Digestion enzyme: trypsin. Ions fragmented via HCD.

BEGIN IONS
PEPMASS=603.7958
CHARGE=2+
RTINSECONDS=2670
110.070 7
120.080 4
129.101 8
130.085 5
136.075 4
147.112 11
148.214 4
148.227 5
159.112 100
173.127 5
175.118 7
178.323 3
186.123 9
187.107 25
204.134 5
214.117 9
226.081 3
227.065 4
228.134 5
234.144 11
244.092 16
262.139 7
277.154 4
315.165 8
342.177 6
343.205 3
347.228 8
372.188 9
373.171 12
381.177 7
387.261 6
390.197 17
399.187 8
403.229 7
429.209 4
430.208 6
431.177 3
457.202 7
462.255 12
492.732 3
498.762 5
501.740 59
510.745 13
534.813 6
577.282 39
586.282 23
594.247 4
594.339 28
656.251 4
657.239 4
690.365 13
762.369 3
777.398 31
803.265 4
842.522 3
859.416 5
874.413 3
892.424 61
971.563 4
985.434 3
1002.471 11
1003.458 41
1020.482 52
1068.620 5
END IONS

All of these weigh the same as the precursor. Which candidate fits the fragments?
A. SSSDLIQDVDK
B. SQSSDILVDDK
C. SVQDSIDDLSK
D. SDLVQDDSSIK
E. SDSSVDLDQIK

The answer is C, SVQDSIDDLSK.

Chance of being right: 0.99
Fragment ions: 129.10 = y1-H2O; 130.09 = y1-NH3; 147.11 = y1; 159.11 = a2; 187.11 = b2; 228.13 = int VQ; 234.14 = y2; 244.09 = int QD; 315.17 = b3; 347.23 = y3; 431.18 = int DSID; 462.26 = y4; 501.74 = y9-H2O(2+); 510.75 = y9(2+); 577.28 = y5; 690.37 = y6; 777.40 = y7; 874.41 = y8-H2O; 892.42 = y8; 1002.47 = y9-H2O; 1003.46 = y9-NH3; 1020.48 = y9